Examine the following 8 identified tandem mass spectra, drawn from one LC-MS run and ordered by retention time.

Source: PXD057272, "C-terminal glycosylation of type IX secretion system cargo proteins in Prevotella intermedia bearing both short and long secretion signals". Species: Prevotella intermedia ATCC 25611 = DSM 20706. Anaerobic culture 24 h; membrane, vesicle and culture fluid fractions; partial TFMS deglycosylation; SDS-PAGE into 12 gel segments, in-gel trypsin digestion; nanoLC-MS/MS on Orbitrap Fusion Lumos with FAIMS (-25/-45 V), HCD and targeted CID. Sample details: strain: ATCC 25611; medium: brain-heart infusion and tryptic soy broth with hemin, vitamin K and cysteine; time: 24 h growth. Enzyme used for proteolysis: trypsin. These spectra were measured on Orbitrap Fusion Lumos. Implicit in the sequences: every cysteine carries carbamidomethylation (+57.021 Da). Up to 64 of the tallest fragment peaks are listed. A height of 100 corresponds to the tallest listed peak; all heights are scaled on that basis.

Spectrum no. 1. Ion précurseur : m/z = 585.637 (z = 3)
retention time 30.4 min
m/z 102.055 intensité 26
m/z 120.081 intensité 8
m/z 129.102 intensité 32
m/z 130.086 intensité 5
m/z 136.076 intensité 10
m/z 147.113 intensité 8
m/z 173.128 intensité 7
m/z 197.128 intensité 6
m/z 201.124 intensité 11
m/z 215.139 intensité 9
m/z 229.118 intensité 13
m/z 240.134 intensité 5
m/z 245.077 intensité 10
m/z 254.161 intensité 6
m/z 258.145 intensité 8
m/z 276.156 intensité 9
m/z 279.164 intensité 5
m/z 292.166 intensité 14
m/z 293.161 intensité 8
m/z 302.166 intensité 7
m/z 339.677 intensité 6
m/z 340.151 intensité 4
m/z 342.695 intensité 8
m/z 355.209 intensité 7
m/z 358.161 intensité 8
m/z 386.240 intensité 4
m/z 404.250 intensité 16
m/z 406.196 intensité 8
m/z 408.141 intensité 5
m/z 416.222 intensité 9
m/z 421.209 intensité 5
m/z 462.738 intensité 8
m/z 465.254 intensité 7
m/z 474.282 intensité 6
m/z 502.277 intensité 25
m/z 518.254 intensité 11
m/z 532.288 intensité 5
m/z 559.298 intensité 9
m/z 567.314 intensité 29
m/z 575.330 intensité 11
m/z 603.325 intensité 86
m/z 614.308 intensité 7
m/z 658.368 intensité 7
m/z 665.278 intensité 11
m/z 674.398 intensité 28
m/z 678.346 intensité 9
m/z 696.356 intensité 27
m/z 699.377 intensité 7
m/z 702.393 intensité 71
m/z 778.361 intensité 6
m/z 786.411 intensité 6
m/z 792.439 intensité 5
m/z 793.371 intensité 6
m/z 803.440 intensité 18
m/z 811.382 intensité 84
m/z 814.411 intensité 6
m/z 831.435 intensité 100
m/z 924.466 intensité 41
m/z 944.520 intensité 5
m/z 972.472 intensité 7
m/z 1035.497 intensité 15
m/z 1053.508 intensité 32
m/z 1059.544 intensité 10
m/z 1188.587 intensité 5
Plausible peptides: {"RPTFTVEIDEYKEK": "very strong"}
Neutral mass: 1753.889 Da
Residues whose order the peaks leave open: R1-P2
Fragment assignments:
b7: 831.44
b5: 603.33
y6: 811.38
b6: 702.39
y7: 924.47
y1-H2O: 129.10
y8: 1053.51
y4: 567.31
a6: 674.40
y5: 696.36
imm. E: 102.06
b4: 502.28
a7: 803.44
y3: 404.25
y8-H2O: 1035.50
int(YK): 292.17
int(VE): 229.12
int(TV): 201.12
y8-H2O^2: 518.25
a5: 575.33
imm. Y: 136.08
int(DE): 245.08
b9: 1059.54
y2: 276.16
b7^2: 416.22
y5-H2O: 678.35
b6-H2O^2: 342.70
y2-H2O: 258.15
imm. F: 120.08
b5-H2O^2: 293.16
int(EID): 358.16
y7^2: 462.74
y1: 147.11
y6^2: 406.20
int(TV-CO): 173.13
b5^2: 302.17
b3: 355.21
y5-H2O^2: 339.68
a4: 474.28
b2: 254.16
y6-H2O: 793.37
b7-NH3: 814.41
int(DEY): 408.14
y1-NH3: 130.09
b10: 1188.59
int(EYK): 421.21
b8: 944.52
y3-H2O: 386.24
int(EID-H2O): 340.15

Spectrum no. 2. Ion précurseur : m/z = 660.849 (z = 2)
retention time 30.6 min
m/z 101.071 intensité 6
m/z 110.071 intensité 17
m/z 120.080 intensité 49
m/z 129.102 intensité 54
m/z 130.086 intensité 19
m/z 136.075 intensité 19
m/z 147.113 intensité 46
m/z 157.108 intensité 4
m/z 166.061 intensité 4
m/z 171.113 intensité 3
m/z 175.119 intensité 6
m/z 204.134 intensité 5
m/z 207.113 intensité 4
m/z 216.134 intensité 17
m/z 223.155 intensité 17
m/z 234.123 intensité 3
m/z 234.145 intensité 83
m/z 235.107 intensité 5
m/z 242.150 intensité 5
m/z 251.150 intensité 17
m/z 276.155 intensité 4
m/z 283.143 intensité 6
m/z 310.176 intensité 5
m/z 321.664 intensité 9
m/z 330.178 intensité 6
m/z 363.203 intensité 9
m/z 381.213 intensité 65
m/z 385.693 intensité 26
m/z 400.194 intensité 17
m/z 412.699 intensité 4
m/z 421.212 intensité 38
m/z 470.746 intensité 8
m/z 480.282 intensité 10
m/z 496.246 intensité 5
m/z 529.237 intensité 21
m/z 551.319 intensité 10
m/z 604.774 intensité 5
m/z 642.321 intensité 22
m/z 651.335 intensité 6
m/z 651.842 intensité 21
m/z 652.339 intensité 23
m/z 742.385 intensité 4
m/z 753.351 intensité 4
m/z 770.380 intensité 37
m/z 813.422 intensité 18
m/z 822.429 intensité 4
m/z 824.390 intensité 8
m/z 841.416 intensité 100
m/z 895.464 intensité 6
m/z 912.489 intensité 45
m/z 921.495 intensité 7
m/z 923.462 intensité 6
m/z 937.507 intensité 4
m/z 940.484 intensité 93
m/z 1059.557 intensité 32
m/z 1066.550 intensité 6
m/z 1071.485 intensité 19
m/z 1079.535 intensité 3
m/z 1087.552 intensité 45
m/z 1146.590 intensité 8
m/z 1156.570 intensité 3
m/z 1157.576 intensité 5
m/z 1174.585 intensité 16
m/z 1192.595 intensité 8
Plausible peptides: {"RQDELQAVFSK": "very strong"}
Neutral mass: 1319.683 Da
Residues whose order the peaks leave open: R1-D3
Fragment assignments:
b7: 841.42
b8: 940.48
y2: 234.15
y3: 381.21
y1-H2O: 129.10
imm. F: 120.08
y1: 147.11
b9: 1087.55
a8: 912.49
b7^2: 421.21
b6: 770.38
a9: 1059.56
b6^2: 385.69
p-NH3^2: 652.34
b5: 642.32
p-H2O^2: 651.84
b4: 529.24
y1-NH3: 130.09
a7: 813.42
y2-H2O: 216.13
b3: 400.19
b10: 1174.59
y4: 480.28
y5: 551.32
b5^2: 321.66
y3-H2O: 363.20
a10: 1146.59
b7-NH3: 824.39
b8^2: 470.75
y8: 921.50
b8-NH3: 923.46
imm. Q: 101.07
int(FS): 235.11
b10-H2O+i: 1157.58
int(LQ): 242.15
b7-NH3^2: 412.70
int(FS-CO): 207.11
a6: 742.39
b6-NH3: 753.35
b10-H2O: 1156.57
int(AV): 171.11

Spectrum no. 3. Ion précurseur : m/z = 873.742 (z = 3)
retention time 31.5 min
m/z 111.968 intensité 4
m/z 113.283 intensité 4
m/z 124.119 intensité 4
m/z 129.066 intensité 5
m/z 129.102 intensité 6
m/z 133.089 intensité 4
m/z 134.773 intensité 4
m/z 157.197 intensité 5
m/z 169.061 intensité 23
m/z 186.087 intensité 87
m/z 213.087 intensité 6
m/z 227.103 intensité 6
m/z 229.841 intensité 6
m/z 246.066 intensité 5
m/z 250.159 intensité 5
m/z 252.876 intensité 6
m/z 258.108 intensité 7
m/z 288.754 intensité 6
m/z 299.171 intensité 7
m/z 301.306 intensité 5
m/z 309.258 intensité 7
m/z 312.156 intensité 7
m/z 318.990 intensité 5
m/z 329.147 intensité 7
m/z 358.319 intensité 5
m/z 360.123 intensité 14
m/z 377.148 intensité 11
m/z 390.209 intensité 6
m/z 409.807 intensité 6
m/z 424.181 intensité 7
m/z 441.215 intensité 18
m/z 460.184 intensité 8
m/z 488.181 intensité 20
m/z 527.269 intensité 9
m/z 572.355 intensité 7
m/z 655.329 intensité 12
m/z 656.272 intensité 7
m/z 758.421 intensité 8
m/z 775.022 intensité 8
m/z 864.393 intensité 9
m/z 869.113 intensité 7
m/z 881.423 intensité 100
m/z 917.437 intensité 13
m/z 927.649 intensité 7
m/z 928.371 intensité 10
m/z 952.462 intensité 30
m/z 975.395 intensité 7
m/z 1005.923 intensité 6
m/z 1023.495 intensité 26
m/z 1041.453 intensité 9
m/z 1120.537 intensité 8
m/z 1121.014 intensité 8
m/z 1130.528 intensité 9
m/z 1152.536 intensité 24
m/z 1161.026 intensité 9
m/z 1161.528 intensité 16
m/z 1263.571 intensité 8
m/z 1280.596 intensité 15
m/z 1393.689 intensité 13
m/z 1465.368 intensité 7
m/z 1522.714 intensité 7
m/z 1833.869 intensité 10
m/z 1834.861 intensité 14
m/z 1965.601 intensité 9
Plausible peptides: {"GQIPDMQPAEEIQEATPEQHSQR": "strong"}
Neutral mass: 2618.204 Da
Residues whose order the peaks leave open: G1-Q2, P4-T16, P17-E18, S21-R23
Fragment assignments:
y7: 881.42
b2: 186.09
b2-NH3: 169.06
y7^2: 441.22
y20^2+i: 1161.53
y5: 655.33
y20^2: 1161.03
y4: 527.27
y7-NH3: 864.39
b3: 299.17
int(QE): 258.11
int(QEA): 329.15
int(PD): 213.09
y3: 390.21
int(PE): 227.10

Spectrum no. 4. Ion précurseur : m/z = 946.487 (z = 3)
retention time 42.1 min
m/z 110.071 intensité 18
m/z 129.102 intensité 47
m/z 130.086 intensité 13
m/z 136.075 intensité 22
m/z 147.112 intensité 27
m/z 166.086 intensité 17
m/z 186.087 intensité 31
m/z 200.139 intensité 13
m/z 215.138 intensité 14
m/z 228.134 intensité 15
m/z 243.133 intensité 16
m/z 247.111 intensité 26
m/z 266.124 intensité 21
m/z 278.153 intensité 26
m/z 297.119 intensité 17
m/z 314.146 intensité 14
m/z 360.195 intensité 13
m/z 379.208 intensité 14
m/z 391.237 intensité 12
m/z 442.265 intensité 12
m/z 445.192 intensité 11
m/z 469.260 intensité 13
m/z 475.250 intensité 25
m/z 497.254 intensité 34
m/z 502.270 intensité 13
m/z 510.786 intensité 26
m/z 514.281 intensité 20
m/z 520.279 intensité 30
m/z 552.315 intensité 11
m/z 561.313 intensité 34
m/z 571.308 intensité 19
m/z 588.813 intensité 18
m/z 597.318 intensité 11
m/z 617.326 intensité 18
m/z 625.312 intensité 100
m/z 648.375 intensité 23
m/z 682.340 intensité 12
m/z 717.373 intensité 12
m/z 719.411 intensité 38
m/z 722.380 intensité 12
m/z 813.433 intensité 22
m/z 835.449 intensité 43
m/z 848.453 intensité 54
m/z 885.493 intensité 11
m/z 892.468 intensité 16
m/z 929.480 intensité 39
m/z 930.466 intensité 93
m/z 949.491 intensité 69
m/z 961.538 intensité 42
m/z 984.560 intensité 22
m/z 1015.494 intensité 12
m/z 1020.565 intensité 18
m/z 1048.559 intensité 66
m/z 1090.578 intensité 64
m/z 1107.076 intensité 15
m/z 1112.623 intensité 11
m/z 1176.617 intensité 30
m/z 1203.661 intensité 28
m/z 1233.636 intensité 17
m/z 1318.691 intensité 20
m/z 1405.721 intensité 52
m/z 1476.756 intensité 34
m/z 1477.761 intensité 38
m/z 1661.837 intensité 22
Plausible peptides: {"VM(+15.99)IHQPLGGVQGQASDIEIEAKEIMK": "very strong"}
Neutral mass: 2836.439 Da
Residues whose order the peaks leave open: V1-M2, P6-L7
Fragment assignments:
b5: 625.31
b9: 949.49
b10: 1048.56
y9: 1090.58
y7: 848.45
y12: 1405.72
y1-H2O: 129.10
b7: 835.45
y8: 961.54
y13+i: 1477.76
y6: 719.41
b5-CH4SO: 561.31
b4: 497.25
y13: 1476.76
int(QG): 186.09
y4: 520.28
b11: 1176.62
y10: 1203.66
y1: 147.11
y2: 278.15
b2: 247.11
b9^2: 475.25
y5: 648.38
b10-CH4SO: 984.56
y15: 1661.84
int(HQ): 266.12
y11: 1318.69
b12^2: 617.33
b11^2: 588.81
a10: 1020.57
imm. H: 110.07
b12: 1233.64
int(IE): 243.13
b8: 892.47
y21^2: 1107.08
int(VQ): 228.13
int(IE-CO): 215.14
int(QGQ): 314.15
int(IHQ): 379.21
y4-H2O: 502.27
int(AK): 200.14
a4: 469.26
y1-NH3: 130.09
b3: 360.20
y3: 391.24
int(IEAK): 442.27
int(SDIE): 445.19
int(PLGGVQ): 552.32
b11-CH4SO: 1112.62
b9-CH4SO: 885.49
a5: 597.32

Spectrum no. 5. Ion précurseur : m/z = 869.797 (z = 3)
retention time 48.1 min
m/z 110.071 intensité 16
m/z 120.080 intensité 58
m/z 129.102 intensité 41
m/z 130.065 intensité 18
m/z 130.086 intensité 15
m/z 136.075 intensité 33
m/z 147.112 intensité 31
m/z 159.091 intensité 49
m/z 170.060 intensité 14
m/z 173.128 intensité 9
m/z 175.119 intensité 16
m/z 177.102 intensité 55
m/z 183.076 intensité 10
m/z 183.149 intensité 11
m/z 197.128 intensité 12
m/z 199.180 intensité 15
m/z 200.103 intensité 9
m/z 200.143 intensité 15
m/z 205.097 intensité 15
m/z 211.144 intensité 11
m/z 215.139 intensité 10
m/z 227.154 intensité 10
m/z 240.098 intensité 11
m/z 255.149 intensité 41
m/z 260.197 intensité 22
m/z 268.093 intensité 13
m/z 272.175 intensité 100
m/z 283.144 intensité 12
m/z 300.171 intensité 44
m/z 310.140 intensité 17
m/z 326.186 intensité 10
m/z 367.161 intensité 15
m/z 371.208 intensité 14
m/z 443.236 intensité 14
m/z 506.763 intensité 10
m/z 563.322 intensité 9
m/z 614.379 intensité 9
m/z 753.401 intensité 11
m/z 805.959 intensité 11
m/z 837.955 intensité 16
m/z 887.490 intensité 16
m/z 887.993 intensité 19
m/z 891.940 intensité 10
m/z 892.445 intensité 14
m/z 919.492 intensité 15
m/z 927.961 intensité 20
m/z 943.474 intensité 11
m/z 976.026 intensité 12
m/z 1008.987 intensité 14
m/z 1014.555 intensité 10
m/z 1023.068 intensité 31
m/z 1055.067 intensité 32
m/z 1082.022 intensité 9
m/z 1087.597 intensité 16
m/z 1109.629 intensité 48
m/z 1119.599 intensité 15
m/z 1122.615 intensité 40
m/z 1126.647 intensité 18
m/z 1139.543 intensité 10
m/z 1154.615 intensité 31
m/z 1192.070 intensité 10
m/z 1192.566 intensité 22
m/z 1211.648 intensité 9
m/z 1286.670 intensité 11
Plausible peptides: {"WLAQGTIYPDRIESLSITGM(+15.99)VIK": "strong"}
Neutral mass: 2606.369 Da
Residues whose order the peaks leave open: W1-L2, G5-T6, P9-T18, G19-V21
Fragment assignments:
a2: 272.18
imm. W: 159.09
b2: 300.17
y1-H2O: 129.10
y21-CH4SO^2: 1122.62
imm. Y: 136.08
y19^2: 1055.07
y1: 147.11
y21^2: 1154.62
y19-CH4SO^2: 1023.07
y2: 260.20
y16-CH4SO^2+i: 887.99
y15^2: 837.96
y16-CH4SO^2: 887.49
y16^2: 919.49
y1-NH3: 130.09
b3: 371.21
y17^2: 976.03
y15-CH4SO^2: 805.96
y5: 563.32

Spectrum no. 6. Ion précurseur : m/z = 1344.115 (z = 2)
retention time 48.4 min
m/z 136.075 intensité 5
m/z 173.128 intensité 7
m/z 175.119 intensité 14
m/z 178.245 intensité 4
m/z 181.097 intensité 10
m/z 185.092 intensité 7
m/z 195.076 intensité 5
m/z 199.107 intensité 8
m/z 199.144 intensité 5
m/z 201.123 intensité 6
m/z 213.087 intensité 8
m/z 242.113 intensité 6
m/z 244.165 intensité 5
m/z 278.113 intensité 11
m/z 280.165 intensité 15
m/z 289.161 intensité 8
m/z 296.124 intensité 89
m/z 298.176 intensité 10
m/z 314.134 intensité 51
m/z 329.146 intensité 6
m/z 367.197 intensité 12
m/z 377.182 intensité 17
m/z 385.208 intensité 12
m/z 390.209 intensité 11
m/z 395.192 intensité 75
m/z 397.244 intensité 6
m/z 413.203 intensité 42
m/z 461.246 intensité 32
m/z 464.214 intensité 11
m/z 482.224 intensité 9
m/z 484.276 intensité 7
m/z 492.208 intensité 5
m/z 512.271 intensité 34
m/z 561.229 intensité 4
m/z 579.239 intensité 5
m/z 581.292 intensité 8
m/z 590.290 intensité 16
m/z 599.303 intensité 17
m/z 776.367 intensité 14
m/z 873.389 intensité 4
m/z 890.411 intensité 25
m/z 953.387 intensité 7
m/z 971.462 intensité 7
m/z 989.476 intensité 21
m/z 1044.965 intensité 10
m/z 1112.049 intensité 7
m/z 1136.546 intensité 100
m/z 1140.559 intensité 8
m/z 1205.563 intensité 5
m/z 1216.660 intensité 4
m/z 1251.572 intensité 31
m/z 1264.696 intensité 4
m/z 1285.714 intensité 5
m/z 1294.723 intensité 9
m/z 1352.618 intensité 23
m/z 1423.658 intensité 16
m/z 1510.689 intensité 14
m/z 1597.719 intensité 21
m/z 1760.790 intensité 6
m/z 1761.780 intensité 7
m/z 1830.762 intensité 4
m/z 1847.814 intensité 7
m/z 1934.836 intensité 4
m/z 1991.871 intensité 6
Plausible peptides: {"DPTVVSPGSSYSSATDFVNWEATNR": "very strong"}
Neutral mass: 2686.215 Da
Residues whose order the peaks leave open: D1-P2
Fragment assignments:
y9: 1136.55
b3-H2O: 296.12
b4-H2O: 395.19
b3: 314.13
b4: 413.20
b5: 512.27
y4: 461.25
y10: 1251.57
y7: 890.41
y11: 1352.62
y8: 989.48
y14: 1597.72
b6: 599.30
y5: 590.29
y12: 1423.66
int(PTV-H2O): 280.17
y6: 776.37
y1: 175.12
y13: 1510.69
a4: 385.21
y3: 390.21
y19^2: 1044.97
int(PT-H2O): 181.10
int(PTV): 298.18
b6-H2O: 581.29
b2: 213.09
y2: 289.16
int(PT): 199.11
y16: 1847.81
y15+i: 1761.78
a5: 484.28
int(TV-CO): 173.13
a2: 185.09
y8-H2O: 971.46
int(SPG): 242.11
y18: 1991.87
int(PTVV): 397.24
int(TV): 201.12
y15: 1760.79
int(SPGS): 329.15
b2-H2O: 195.08
int(PGSSY): 492.21
int(VV): 199.14
imm. Y: 136.08
int(PGSSYS): 579.24
y7-NH3: 873.39
y17: 1934.84

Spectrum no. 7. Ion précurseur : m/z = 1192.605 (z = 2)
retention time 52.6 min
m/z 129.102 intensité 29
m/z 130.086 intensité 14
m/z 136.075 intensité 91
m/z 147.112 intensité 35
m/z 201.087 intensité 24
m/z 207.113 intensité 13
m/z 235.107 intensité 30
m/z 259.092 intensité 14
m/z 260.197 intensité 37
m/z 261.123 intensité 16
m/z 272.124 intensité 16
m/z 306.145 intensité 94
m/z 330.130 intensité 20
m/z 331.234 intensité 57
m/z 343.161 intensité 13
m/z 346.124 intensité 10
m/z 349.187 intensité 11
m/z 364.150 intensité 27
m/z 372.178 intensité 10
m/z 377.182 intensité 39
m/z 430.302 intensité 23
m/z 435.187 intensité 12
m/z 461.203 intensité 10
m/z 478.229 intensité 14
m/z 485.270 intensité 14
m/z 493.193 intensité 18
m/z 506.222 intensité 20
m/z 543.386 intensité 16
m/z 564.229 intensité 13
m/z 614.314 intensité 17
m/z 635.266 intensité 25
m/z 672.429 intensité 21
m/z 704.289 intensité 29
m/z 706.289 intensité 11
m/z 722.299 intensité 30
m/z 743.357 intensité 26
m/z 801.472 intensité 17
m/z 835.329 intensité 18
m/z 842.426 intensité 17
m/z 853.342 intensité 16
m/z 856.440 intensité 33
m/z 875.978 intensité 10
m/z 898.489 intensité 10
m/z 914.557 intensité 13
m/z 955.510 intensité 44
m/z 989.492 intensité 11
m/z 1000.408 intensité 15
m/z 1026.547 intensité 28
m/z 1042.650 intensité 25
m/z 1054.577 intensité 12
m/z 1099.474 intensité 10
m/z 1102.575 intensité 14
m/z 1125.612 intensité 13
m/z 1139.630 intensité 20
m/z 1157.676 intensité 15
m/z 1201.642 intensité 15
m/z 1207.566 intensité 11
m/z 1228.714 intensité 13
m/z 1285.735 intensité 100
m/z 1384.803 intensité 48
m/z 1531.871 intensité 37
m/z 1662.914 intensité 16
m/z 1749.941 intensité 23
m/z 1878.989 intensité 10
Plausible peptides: {"AAYAEESMFVGADKLEELVALK": "very strong"}
Neutral mass: 2383.195 Da
Residues whose order the peaks leave open: A1-Y3
Fragment assignments:
y12: 1285.74
b3: 306.15
imm. Y: 136.08
y3: 331.23
y13: 1384.80
b4: 377.18
y2: 260.20
y14: 1531.87
y1: 147.11
b7: 722.30
int(AY): 235.11
b7-H2O: 704.29
y1-H2O: 129.10
int(YAE): 364.15
y9: 1042.65
b6: 635.27
int(AE): 201.09
y16: 1749.94
y4: 430.30
y6: 672.43
int(AEE): 330.13
b5: 506.22
int(YAEE): 493.19
b8-H2O: 835.33
y7: 801.47
y5: 543.39
y15: 1662.91
b8: 853.34
y10: 1157.68
b9: 1000.41
int(EE): 259.09
y1-NH3: 130.09
a5: 478.23
y8: 914.56
int(AY-CO): 207.11
int(VGAD): 343.16
y11: 1228.71
int(AYAE): 435.19
a4: 349.19
int(LEE): 372.18
y17: 1878.99
int(EES): 346.12
b10: 1099.47

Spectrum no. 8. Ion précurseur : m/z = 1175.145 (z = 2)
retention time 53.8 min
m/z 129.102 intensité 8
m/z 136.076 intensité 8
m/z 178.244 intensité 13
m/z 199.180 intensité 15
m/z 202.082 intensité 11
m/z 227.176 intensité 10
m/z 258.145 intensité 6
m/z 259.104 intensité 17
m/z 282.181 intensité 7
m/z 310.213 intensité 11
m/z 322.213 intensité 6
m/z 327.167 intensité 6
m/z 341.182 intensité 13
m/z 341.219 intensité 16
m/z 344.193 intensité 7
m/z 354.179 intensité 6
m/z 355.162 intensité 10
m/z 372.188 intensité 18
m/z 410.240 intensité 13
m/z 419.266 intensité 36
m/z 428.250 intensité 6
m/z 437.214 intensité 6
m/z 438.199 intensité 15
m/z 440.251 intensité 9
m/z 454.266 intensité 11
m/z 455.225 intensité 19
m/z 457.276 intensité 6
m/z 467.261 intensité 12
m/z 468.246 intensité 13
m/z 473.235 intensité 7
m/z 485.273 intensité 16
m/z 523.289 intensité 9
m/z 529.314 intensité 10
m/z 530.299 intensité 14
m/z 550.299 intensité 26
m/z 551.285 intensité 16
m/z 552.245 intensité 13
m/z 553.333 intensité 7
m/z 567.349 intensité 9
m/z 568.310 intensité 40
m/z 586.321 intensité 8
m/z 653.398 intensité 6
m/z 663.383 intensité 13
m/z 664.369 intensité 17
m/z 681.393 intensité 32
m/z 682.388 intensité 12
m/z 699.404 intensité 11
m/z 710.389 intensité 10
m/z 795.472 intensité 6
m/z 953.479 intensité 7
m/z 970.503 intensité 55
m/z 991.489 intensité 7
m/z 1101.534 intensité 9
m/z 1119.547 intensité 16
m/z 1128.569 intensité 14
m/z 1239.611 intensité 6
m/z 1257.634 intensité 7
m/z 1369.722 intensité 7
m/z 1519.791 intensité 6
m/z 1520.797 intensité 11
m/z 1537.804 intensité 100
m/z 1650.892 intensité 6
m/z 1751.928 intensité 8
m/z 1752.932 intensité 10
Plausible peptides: {"IINSGLTIPVLQGTPYYQPFK": "strong"}
Neutral mass: 2348.275 Da
Residues whose order the peaks leave open: P9-K21
Fragment assignments:
y13: 1537.80
b7-H2O: 681.39
int(INSG): 372.19
int(NSG): 259.10
b5: 485.27
b3: 341.22
a2: 199.18
b4-H2O: 410.24
b5-NH3: 468.25
int(PYYQ): 552.25
b5-H2O: 467.26
b7: 699.40
y13-H2O+i: 1520.80
int(IPV): 310.21
y15+i: 1752.93
b2: 227.18
y1-H2O: 129.10
imm. Y: 136.08
y15: 1751.93
y14: 1650.89
b4: 428.25
y13-H2O: 1519.79
a5: 457.28
int(SGL): 258.15